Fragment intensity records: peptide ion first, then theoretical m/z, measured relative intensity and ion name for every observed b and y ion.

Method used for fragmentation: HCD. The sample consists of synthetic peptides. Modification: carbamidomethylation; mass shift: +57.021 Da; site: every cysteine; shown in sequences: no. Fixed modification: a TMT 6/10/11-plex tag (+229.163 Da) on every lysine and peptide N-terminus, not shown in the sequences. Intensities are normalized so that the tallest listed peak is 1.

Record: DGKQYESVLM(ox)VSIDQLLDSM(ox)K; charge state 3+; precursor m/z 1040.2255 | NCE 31
(813.434 1.00) = b(10)^2
(739.916 0.84) = b(9)^2
(862.968 0.67) = b(11)^2
(838.454 0.57) = y(5)
(725.370 0.51) = y(4)
(906.484 0.48) = b(12)^2
(683.374 0.45) = b(8)^2
(610.343 0.42) = y(3)
(1020.540 0.42) = b(14)^2
(1141.111 0.42) = b(16)^2
(1194.624 0.40) = y(8)
(1084.569 0.36) = b(15)^2
(376.276 0.34) = y(1)
(1394.740 0.30) = y(10)
(951.538 0.24) = y(6)
(1307.708 0.21) = y(9)
(345.197 0.19) = b(1)
(633.840 0.18) = b(7)^2
(1079.597 0.18) = y(7)
(1365.741 0.18) = b(8)
(590.324 0.16) = b(6)^2
(887.535 0.15) = b(4)
(1255.167 0.15) = b(18)^2
(1197.653 0.13) = b(17)^2
(1179.641 0.12) = b(6)
(1478.826 0.10) = b(9)
(523.311 0.07) = y(2)
(963.026 0.07) = b(13)^2
(1493.808 0.07) = y(11)
(1625.861 0.06) = b(10)

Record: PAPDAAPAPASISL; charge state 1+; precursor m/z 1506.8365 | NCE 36
(610.340 1.00) = b(4)
(398.260 0.55) = b(2)
(681.377 0.55) = b(5)
(752.414 0.49) = b(6)
(920.504 0.14) = b(8)
(849.467 0.10) = b(7)
(587.340 0.09) = y(6)
(755.430 0.04) = y(8)
(327.223 0.03) = b(1)
(1175.626 0.03) = b(11)
(219.134 0.02) = y(2)
(1088.594 0.02) = b(10)
(1288.710 0.01) = b(12)

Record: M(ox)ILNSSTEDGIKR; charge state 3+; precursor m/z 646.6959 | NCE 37
(351.745 1.00) = y(4)^2
(175.119 0.19) = y(1)
(409.258 0.17) = y(5)^2
(891.481 0.15) = b(6)
(702.482 0.13) = y(4)
(724.899 0.13) = y(11)^2
(781.441 0.13) = y(12)^2
(668.357 0.11) = y(10)^2
(611.335 0.09) = y(9)^2
(377.206 0.06) = b(1)
(490.290 0.04) = b(2)
(567.819 0.04) = y(8)^2
(603.374 0.04) = b(3)
(717.417 0.04) = b(4)
(1047.600 0.04) = y(7)
(1134.632 0.04) = y(8)
(1221.664 0.04) = y(9)
(1335.707 0.04) = y(10)
(473.780 0.02) = y(6)^2
(524.303 0.02) = y(7)^2
(817.509 0.02) = y(5)
(946.552 0.02) = y(6)
(1236.598 0.02) = b(9)
(1448.791 0.02) = y(11)

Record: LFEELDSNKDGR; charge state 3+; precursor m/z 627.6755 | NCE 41
(232.140 1.00) = y(2)
(453.254 0.47) = y(6)^2
(748.408 0.42) = b(4)
(343.254 0.30) = b(1)
(619.365 0.28) = b(3)
(976.519 0.22) = b(6)
(175.119 0.20) = y(1)
(490.323 0.18) = b(2)
(825.443 0.11) = b(10)^2
(861.492 0.11) = b(5)
(769.886 0.10) = y(11)^2
(905.500 0.07) = y(6)
(567.309 0.06) = y(8)^2
(631.831 0.05) = y(9)^2
(1020.527 0.05) = y(7)
(1133.611 0.04) = y(8)
(347.167 0.03) = y(3)
(1177.594 0.02) = b(8)
(1391.696 0.02) = y(10)
(1538.765 0.02) = y(11)

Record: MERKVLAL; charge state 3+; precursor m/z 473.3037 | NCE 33
(132.102 1.00) = y(1)
(203.139 0.90) = y(2)
(464.829 0.81) = y(6)^2
(490.253 0.57) = b(2)
(361.211 0.38) = b(1)
(323.681 0.33) = b(3)^2
(608.386 0.24) = b(6)^2
(551.844 0.14) = b(5)^2
(643.905 0.14) = b(7)^2
(772.549 0.14) = y(5)
(1102.681 0.14) = b(5)

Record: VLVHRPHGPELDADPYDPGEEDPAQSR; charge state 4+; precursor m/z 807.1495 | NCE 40
(558.299 1.00) = y(5)
(883.481 0.33) = b(14)^2
(1085.486 0.24) = y(10)
(790.449 0.22) = b(12)^2
(329.239 0.15) = b(1)
(442.323 0.14) = b(2)
(988.433 0.14) = y(9)
(676.393 0.13) = b(10)^2
(541.391 0.12) = b(3)
(175.119 0.08) = y(1)
(563.346 0.08) = b(8)^2
(527.302 0.06) = b(12)^3
(534.835 0.06) = b(7)^2
(673.326 0.06) = y(6)
(802.369 0.06) = y(7)
(262.151 0.04) = y(2)
(451.265 0.04) = b(10)^3
(543.247 0.04) = y(10)^2
(589.323 0.04) = b(14)^3
(825.968 0.04) = b(13)^2
(931.412 0.04) = y(8)
(417.779 0.03) = b(5)^2
(461.247 0.03) = y(4)
(678.450 0.03) = b(4)
(279.653 0.02) = y(5)^2
(375.900 0.02) = b(8)^3
(390.210 0.02) = y(3)
(732.935 0.02) = b(11)^2
(1068.663 0.02) = b(7)
(1071.052 0.02) = b(17)^2
(1200.513 0.02) = y(11)
(488.959 0.01) = b(11)^3
(932.007 0.01) = b(15)^2
(1765.955 0.01) = b(14)

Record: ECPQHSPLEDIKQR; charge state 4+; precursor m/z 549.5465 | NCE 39
(614.367 1.00) = y(8)^2
(519.243 0.90) = b(2)
(387.263 0.53) = y(4)^2
(744.355 0.47) = b(4)
(657.883 0.44) = y(9)^2
(359.213 0.21) = b(1)
(175.119 0.18) = y(1)
(441.210 0.17) = b(5)^2
(484.727 0.15) = b(6)^2
(444.777 0.14) = y(5)^2
(565.840 0.14) = y(7)^2
(509.298 0.09) = y(6)^2
(726.412 0.08) = y(10)^2
(616.296 0.04) = b(3)
(303.178 0.03) = y(2)
(409.913 0.03) = y(8)^3
(1227.726 0.03) = y(8)
(330.721 0.02) = y(3)^2
(484.610 0.02) = y(10)^3
(533.253 0.02) = b(7)^2
(660.435 0.02) = y(3)
(674.356 0.02) = b(13)^3
(881.414 0.02) = b(5)
(888.546 0.02) = y(5)
(1017.589 0.02) = y(6)
(1130.673 0.02) = y(7)
(527.297 0.01) = y(11)^3
(711.830 0.01) = b(10)^2

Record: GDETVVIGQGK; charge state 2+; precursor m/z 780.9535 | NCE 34
(618.377 1.00) = y(4)
(402.219 0.66) = b(2)
(830.446 0.58) = b(6)
(433.297 0.48) = y(2)
(731.377 0.48) = b(5)
(632.309 0.45) = b(4)
(531.261 0.34) = b(3)
(943.530 0.32) = b(7)
(376.276 0.21) = y(1)
(561.356 0.16) = y(3)
(929.598 0.10) = y(7)
(287.192 0.09) = b(1)
(1030.646 0.09) = y(8)
(1159.688 0.09) = y(9)
(1128.610 0.08) = b(9)
(1000.551 0.07) = b(8)
(1185.631 0.02) = b(10)
(1274.715 0.01) = y(10)

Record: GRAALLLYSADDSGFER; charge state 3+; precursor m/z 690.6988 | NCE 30
(738.406 1.00) = b(12)^2
(462.813 0.91) = b(7)^2
(983.406 0.85) = y(9)
(595.283 0.82) = y(5)
(544.345 0.67) = b(8)^2
(1146.470 0.61) = y(10)
(680.893 0.55) = b(11)^2
(406.271 0.45) = b(6)^2
(587.861 0.42) = b(9)^2
(710.310 0.42) = y(6)
(896.374 0.42) = y(8)
(825.337 0.36) = y(7)
(175.119 0.33) = y(1)
(924.619 0.30) = b(7)
(810.433 0.27) = b(14)^2
(948.489 0.24) = b(16)^2
(811.535 0.21) = b(6)
(1259.554 0.18) = y(11)
(623.379 0.15) = b(10)^2
(349.729 0.12) = b(5)^2
(883.967 0.12) = b(15)^2
(508.251 0.09) = y(4)
(781.922 0.09) = b(13)^2
(698.451 0.06) = b(5)
(1087.682 0.06) = b(8)
(222.150 0.03) = b(2)^2
(293.187 0.03) = b(4)^2
(573.739 0.03) = y(10)^2
(1372.638 0.03) = y(12)

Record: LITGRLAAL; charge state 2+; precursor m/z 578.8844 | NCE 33
(343.254 1.00) = b(1)
(513.337 0.83) = b(8)^2
(385.758 0.72) = b(5)^2
(814.515 0.60) = y(8)
(456.338 0.45) = b(2)
(477.819 0.42) = b(7)^2
(203.139 0.39) = y(2)
(557.386 0.39) = b(3)
(701.430 0.38) = y(7)
(132.102 0.17) = y(1)
(442.300 0.13) = b(6)^2
(600.383 0.13) = y(6)
(274.176 0.05) = y(3)
(614.407 0.05) = b(4)
(387.260 0.04) = y(4)
(543.361 0.02) = y(5)
(770.509 0.02) = b(5)
(954.630 0.02) = b(7)

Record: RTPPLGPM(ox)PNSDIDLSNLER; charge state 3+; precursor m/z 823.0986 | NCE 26
(548.313 1.00) = b(8)^2
(731.405 0.80) = y(6)
(754.890 0.80) = b(12)^2
(868.946 0.80) = b(14)^2
(686.839 0.50) = y(12)^2
(959.516 0.40) = y(8)
(175.119 0.30) = y(1)
(846.432 0.30) = y(7)
(1372.670 0.30) = y(12)
(487.319 0.20) = b(2)
(653.861 0.20) = b(10)^2
(811.432 0.20) = b(13)^2
(851.530 0.20) = b(6)
(990.988 0.20) = y(18)^2
(1147.088 0.20) = b(19)^2
(386.271 0.10) = b(1)
(426.269 0.10) = b(6)^2
(474.795 0.10) = b(7)^2
(697.377 0.10) = b(11)^2
(794.509 0.10) = b(5)
(1095.618 0.10) = b(8)

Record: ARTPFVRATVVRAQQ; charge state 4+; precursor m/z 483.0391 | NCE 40
(451.276 1.00) = b(6)^2
(686.396 0.59) = y(12)^2
(229.158 0.56) = b(2)^2
(147.076 0.52) = y(1)
(601.342 0.35) = y(5)
(353.220 0.31) = b(7)^3
(401.742 0.30) = b(5)^2
(301.207 0.28) = b(1)
(637.870 0.28) = y(11)^2
(700.410 0.27) = y(6)
(552.340 0.25) = b(13)^3
(476.628 0.23) = b(11)^3
(872.495 0.20) = y(8)
(714.438 0.17) = b(11)^2
(664.904 0.15) = b(10)^2
(564.336 0.14) = y(10)^2
(801.458 0.14) = y(7)
(564.846 0.13) = b(8)^2
(502.273 0.12) = y(4)
(443.605 0.11) = b(10)^3
(279.682 0.06) = b(3)^2
(410.582 0.06) = b(9)^3